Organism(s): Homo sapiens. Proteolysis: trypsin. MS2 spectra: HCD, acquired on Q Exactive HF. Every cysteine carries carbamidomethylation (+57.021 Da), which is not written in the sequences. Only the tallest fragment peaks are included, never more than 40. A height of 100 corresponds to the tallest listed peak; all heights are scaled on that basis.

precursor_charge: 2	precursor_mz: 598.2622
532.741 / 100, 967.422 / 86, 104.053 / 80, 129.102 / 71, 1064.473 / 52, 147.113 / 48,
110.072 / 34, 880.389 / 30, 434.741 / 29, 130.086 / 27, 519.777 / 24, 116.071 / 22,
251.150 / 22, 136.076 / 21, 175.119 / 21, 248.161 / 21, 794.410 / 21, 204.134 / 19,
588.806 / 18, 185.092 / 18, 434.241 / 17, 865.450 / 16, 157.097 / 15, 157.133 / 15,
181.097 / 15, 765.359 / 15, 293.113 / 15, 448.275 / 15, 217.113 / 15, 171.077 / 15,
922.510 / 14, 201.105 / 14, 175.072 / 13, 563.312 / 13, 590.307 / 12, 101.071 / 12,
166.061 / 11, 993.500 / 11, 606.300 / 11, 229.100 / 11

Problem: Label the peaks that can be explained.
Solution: imm(M) at 104.05; y1-H2O at 129.10; y1-NH3 at 130.09; y1 at 147.11; internal PS-CO at 157.10; internal PS at 185.09; a2 at 201.11; b2 at 229.10; y2 at 248.16; y4 at 448.28; y10^2 at 532.74; y7 at 765.36; y8 at 880.39; y9 at 967.42; y10 at 1064.47

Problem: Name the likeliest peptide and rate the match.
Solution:
1. MPSDSDDSLTK | almost certain